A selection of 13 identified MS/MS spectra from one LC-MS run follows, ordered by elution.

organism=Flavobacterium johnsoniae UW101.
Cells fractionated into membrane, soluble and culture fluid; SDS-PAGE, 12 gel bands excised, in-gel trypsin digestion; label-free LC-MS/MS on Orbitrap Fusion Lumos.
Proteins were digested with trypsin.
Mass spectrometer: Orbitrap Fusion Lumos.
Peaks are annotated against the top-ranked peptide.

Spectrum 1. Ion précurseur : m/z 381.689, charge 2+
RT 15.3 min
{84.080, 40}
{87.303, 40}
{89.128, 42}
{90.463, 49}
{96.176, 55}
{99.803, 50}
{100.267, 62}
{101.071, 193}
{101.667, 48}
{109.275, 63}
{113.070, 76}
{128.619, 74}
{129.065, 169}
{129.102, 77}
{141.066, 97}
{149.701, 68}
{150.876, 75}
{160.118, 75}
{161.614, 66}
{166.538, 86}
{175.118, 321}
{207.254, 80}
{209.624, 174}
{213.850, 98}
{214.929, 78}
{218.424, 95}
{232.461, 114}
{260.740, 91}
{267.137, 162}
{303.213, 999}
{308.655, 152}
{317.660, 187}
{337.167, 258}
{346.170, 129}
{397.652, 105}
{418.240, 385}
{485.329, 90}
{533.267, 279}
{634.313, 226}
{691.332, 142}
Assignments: 175.118 [y1], 303.213 [y2], 418.240 [y3], 533.267 [y4], 267.137 [y4++], 634.313 [y5], 317.660 [y5++], 691.332 [y6], 346.170 [y6++], 129.065 [b2], 308.655 [y5-H2O++], 337.167 [y6-H2O++], 101.071 [a2], 84.080 [imm K-NH3]
Top candidate: AGTDDKR
Conf.: high
Lower-ranked matches: none
Chemical formula: C29H51N11O13 | Explained intensity: 64% | Backbone bonds with an ion: 6 of 6 | Species: Flavobacterium johnsoniae

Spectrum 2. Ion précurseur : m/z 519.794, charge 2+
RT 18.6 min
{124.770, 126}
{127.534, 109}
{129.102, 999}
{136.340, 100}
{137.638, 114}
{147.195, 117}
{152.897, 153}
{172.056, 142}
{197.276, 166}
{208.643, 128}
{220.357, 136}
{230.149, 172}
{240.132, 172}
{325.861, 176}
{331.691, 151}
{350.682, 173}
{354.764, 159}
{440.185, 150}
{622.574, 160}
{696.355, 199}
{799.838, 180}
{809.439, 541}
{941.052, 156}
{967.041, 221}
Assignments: 696.355 [y5], 809.439 [y6], 230.149 [b2], 129.102 [y1-H2O]
Top candidate: TKLKEYEK
Conf.: fairly high
Lower-ranked matches: none
Chemical formula: C47H79N11O15 | Explained intensity: 39% | Backbone bonds with an ion: 2 of 7 | Species: Flavobacterium johnsoniae

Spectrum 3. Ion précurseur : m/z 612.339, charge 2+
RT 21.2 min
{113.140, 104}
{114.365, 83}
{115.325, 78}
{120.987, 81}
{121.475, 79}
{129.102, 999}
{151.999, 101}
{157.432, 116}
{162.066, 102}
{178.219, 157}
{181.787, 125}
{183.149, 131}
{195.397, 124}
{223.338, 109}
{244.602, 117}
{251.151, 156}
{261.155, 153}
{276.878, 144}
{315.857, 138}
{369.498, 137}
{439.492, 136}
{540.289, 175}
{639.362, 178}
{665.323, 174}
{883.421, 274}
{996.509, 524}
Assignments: 261.155 [y3], 540.289 [y6], 639.362 [y7], 883.421 [y9], 996.509 [y10], 129.102 [y1-H2O]
Top candidate: KVIDEVHAAGGK
Conf.: fairly high
Lower-ranked matches: none
Chemical formula: C53H90N16O17 | Explained intensity: 49% | Backbone bonds with an ion: 5 of 11 | Species: Flavobacterium johnsoniae

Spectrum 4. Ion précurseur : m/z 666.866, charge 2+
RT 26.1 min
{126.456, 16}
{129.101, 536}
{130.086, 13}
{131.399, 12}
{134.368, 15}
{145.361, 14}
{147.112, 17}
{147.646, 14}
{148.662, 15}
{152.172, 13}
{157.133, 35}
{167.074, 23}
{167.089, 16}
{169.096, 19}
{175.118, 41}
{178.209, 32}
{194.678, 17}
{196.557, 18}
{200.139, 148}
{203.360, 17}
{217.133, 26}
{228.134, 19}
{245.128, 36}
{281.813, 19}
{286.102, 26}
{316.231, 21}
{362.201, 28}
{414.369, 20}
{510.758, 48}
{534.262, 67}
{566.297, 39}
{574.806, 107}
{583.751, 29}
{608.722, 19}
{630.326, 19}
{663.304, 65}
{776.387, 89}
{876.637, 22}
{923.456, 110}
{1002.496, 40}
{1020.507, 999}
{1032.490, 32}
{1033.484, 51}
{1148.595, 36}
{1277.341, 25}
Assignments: 175.118 [y1], 534.262 [y5], 663.304 [y6], 776.387 [y7], 923.456 [y8], 1020.507 [y9], 510.758 [y9++], 1148.595 [y10], 574.806 [y10++], 1002.496 [y9-H2O], 566.297 [y10-NH3++], 157.133 [a2], 200.139 [internal AK], 217.133 [internal PF-CO], 245.128 [internal PF]
Top candidate: LAKPFLESSGQR
Conf.: high
Lower-ranked matches: none
Chemical formula: C59H97N17O18 | Explained intensity: 62% | Backbone bonds with an ion: 7 of 11 | Species: Flavobacterium johnsoniae

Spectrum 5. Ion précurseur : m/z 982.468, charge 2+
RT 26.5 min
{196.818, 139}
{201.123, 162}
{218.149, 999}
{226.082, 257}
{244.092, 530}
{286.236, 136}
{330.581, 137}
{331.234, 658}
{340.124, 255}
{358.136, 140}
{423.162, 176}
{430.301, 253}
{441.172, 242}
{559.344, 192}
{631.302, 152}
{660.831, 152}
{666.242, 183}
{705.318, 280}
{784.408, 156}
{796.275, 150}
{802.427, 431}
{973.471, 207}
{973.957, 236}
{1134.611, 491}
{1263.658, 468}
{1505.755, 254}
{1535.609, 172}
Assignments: 218.149 [y2], 331.234 [y3], 430.301 [y4], 559.344 [y5], 802.427 [y7], 1134.611 [y10], 1263.658 [y11], 1505.755 [y13], 244.092 [b2], 358.136 [b3], 201.123 [y2-NH3], 226.082 [b2-H2O], 340.124 [b3-H2O], 441.172 [b4-H2O], 973.471 [prec-H2O++], 973.957 [prec-NH3++]
Top candidate: ENNTNQEGFKNEEVLAK
Conf.: high
Lower-ranked matches: none
Chemical formula: C82H130N24O32 | Explained intensity: 76% | Backbone bonds with an ion: 10 of 16 | Species: Flavobacterium johnsoniae

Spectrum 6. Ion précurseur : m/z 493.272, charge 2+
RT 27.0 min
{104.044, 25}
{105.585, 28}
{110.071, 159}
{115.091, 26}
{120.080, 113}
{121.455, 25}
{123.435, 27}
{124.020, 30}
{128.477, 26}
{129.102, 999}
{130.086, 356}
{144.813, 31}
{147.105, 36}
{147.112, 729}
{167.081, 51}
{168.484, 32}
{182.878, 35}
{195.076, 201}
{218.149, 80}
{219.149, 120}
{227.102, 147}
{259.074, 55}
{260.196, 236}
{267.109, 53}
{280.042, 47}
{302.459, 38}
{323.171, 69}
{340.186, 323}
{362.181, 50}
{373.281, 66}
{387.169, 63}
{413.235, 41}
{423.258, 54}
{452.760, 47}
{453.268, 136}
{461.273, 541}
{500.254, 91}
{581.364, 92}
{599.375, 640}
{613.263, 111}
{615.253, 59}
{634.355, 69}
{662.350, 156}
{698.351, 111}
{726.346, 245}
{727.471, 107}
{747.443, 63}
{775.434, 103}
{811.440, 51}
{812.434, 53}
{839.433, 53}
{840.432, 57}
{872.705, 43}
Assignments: 147.112 [y1], 260.196 [y2], 373.281 [y3], 599.375 [y5], 727.471 [y6], 259.074 [b2], 387.169 [b3], 613.263 [b5], 726.346 [b6], 839.433 [b7], 129.102 [y1-H2O], 130.086 [y1-NH3], 581.364 [y5-H2O], 195.076 [b2-CH4SO], 323.171 [b3-CH4SO], 662.350 [b6-CH4SO], 775.434 [b7-CH4SO], 698.351 [a6], 811.440 [a7], 461.273 [prec-CH4SO++], 340.186 [internal PEI], 453.268 [internal PEIL], 840.432 [b7 13C]
Top candidate: [Gln->pyro-Glu]-QM[Oxidation]KPEILK
Conf.: high
Lower-ranked matches: none
Chemical formula: C44H76N10O13S | Explained intensity: 76% | Backbone bonds with an ion: 5 of 7 | Species: Flavobacterium johnsoniae

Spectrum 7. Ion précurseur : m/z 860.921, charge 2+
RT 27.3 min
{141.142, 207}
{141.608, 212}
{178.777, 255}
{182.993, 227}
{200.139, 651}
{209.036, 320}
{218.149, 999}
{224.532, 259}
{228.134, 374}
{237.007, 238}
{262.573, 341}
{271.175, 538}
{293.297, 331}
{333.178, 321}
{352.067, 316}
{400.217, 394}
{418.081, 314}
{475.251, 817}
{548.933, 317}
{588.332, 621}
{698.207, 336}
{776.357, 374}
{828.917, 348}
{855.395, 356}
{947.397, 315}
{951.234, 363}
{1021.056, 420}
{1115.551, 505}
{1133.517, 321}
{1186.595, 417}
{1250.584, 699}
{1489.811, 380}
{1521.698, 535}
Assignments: 218.149 [y2], 333.178 [y3], 475.251 [y5], 588.332 [y6], 1250.584 [y12], 1521.698 [y15], 200.139 [b2], 271.175 [b3], 400.217 [b4], 1133.517 [b11], 1115.551 [y11-CH4SO], 1186.595 [y12-CH4SO], 828.917 [prec-CH4SO++]
Top candidate: AKAEAADM[Oxidation]ESILAADAK
Conf.: high
Lower-ranked matches: none
Chemical formula: C71H121N19O28S | Explained intensity: 53% | Backbone bonds with an ion: 8 of 16 | Species: Flavobacterium johnsoniae

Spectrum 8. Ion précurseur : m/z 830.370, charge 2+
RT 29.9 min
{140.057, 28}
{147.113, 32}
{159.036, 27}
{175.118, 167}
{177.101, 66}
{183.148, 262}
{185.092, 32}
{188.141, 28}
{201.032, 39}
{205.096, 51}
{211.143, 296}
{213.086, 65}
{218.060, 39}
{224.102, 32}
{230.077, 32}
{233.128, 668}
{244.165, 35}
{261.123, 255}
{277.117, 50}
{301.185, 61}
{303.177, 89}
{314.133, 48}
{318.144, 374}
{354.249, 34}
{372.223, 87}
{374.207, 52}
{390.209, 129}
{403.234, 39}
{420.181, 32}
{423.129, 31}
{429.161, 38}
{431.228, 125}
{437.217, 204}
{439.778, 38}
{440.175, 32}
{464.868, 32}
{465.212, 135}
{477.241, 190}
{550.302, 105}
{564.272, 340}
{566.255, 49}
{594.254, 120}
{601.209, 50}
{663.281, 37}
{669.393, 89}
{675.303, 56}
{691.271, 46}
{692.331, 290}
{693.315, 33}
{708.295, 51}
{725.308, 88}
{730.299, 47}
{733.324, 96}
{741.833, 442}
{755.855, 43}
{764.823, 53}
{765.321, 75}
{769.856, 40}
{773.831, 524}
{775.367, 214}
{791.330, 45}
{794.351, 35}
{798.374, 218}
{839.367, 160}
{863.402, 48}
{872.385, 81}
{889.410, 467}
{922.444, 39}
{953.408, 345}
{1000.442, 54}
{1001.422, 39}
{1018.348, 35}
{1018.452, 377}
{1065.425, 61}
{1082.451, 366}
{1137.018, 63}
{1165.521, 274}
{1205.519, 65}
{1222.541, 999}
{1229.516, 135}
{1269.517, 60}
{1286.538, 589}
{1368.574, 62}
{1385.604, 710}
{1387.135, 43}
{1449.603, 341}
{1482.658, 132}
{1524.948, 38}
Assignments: 175.118 [y1], 303.177 [y2], 390.209 [y3], 477.241 [y4], 564.272 [y5], 692.331 [y6], 839.367 [y7], 953.408 [y8], 1082.451 [y9], 1229.516 [y10], 1286.538 [y11], 1449.603 [y12], 725.308 [y12++], 773.831 [y13++], 211.143 [b2], 374.207 [b3], 431.228 [b4], 675.303 [y6-NH3], 775.367 [y7-CH4SO], 889.410 [y8-CH4SO], 1018.452 [y9-CH4SO], 1065.425 [y9-NH3], 1165.521 [y10-CH4SO], 1222.541 [y11-CH4SO], 1269.517 [y11-NH3], 1385.604 [y12-CH4SO], 1482.658 [y13-CH4SO], 741.833 [y13-CH4SO++], 764.823 [y13-H2O++], 765.321 [y13-NH3++], 183.148 [a2], 403.234 [a4], 798.374 [prec-CH4SO++], 177.101 [internal GF-CO], 205.096 [internal GF], 233.128 [internal PY-CO], 261.123 [internal PY], 277.117 [internal FE], 318.144 [internal PYG], 465.212 [internal PYGF], 594.254 [internal PYGFE], 708.295 [internal PYGFEN]
Top candidate: IPYGFENM[Oxidation]QSSSQR
Conf.: high
Lower-ranked matches: none
Chemical formula: C70H106N20O25S | Explained intensity: 82% | Backbone bonds with an ion: 13 of 13 | Species: Flavobacterium johnsoniae

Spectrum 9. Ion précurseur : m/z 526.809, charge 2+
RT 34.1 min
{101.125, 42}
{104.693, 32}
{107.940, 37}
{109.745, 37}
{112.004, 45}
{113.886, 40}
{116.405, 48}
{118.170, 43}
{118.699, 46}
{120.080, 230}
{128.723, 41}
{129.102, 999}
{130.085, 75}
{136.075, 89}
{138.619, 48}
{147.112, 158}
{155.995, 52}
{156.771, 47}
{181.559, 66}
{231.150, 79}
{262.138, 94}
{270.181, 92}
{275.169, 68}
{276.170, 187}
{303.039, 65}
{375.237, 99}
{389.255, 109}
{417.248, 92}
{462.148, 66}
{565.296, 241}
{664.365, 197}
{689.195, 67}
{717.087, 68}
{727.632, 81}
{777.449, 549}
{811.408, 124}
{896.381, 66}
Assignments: 147.112 [y1], 262.138 [y2], 565.296 [y5], 664.365 [y6], 777.449 [y7], 276.170 [b2], 389.255 [b3], 129.102 [y1-H2O], 130.085 [y1-NH3], 270.181 [internal IVG], 417.248 [internal IVGF], 120.080 [imm F]
Top candidate: FKIVGFVDK
Conf.: high
Lower-ranked matches: none
Chemical formula: C52H81N11O12 | Explained intensity: 67% | Backbone bonds with an ion: 5 of 8 | Species: Flavobacterium johnsoniae

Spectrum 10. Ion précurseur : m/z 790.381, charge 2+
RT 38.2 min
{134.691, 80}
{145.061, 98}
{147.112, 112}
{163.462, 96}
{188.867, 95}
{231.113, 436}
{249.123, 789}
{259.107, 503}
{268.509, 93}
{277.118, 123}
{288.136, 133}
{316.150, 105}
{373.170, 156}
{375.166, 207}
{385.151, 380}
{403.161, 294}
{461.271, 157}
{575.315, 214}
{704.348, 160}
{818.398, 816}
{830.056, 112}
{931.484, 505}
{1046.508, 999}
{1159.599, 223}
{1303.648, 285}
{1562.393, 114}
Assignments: 147.112 [y1], 461.271 [y4], 575.315 [y5], 818.398 [y7], 931.484 [y8], 1046.508 [y9], 1159.599 [y10], 1303.648 [y12], 277.118 [b2], 259.107 [b2-H2O], 403.161 [b4-H2O], 249.123 [a2], 145.061 [internal GS], 316.150 [internal SLD], 373.170 [internal GSLD]
Top candidate: EFGSLDINENNSLK
Conf.: high
Lower-ranked matches: none
Chemical formula: C67H106N18O26 | Explained intensity: 74% | Backbone bonds with an ion: 8 of 13 | Species: Flavobacterium johnsoniae

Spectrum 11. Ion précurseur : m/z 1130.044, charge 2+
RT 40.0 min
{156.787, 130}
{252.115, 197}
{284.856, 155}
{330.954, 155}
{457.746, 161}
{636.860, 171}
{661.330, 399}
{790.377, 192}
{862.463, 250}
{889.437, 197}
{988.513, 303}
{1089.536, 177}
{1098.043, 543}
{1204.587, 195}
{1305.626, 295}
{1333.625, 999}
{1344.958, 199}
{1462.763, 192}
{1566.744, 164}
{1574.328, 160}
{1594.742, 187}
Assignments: 661.330 [b5], 790.377 [b6], 889.437 [b7], 988.513 [b8], 1204.587 [b10], 1333.625 [b11], 862.463 [y8-CH4SO], 1305.626 [a11], 1098.043 [prec-CH4SO++]
Top candidate: RFEIDEVVSEEPYM[Oxidation]TASIK
Conf.: fairly high
Lower-ranked matches: none
Chemical formula: C99H155N23O35S | Explained intensity: 62% | Backbone bonds with an ion: 6 of 18 | Species: Flavobacterium johnsoniae

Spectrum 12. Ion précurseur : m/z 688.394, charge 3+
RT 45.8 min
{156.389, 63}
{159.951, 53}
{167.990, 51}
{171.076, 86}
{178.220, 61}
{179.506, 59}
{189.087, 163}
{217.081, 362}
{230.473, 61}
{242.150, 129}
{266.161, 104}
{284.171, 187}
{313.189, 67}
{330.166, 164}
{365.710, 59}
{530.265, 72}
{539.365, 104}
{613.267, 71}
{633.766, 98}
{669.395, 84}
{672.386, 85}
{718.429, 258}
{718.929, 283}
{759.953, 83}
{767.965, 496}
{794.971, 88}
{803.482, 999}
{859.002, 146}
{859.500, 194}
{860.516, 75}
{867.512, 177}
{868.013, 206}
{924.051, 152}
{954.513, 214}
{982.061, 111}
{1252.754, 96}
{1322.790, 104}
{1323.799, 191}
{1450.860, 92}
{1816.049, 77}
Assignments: 284.171 [y2], 672.386 [y5], 954.513 [y8], 718.429 [y12++], 767.965 [y13++], 803.482 [y14++], 867.512 [y15++], 924.051 [y16++], 217.081 [b2], 330.166 [b3], 266.161 [y2-H2O], 794.971 [y14-NH3++], 859.002 [y15-NH3++], 189.087 [a2], 242.150 [internal LQ], 313.189 [internal LQA], 718.929 [y12++ 13C], 859.500 [y15-NH3++ 13C], 868.013 [y15++ 13C]
Top candidate: TDLQAVVLRLPGQLFQHK
Conf.: fairly high
Lower-ranked matches: none
Chemical formula: C94H155N27O25 | Explained intensity: 72% | Backbone bonds with an ion: 8 of 17 | Species: Flavobacterium johnsoniae

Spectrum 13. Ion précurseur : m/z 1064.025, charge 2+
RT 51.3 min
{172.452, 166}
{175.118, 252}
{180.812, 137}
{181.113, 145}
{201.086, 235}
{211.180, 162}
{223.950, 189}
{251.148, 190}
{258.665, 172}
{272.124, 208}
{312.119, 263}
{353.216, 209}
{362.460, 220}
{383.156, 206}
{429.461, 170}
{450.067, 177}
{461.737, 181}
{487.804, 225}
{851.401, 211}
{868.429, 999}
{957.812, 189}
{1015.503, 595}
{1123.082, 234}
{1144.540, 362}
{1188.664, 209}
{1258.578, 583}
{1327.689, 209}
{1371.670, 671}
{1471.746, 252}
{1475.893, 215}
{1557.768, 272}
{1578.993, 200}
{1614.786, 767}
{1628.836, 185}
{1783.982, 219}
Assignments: 175.118 [y1], 868.429 [y7], 1015.503 [y8], 1144.540 [y9], 1258.578 [y10], 1371.670 [y11], 1557.768 [y13], 1614.786 [y14], 851.401 [y7-NH3], 312.119 [b3-NH3], 383.156 [b4-NH3], 201.086 [internal AE], 272.124 [internal AEA]
Top candidate: QAEALGSVLNEFPYFQSAR
Conf.: fairly high
Lower-ranked matches: none
Chemical formula: C96H143N25O30 | Explained intensity: 57% | Backbone bonds with an ion: 8 of 18 | Species: Flavobacterium johnsoniae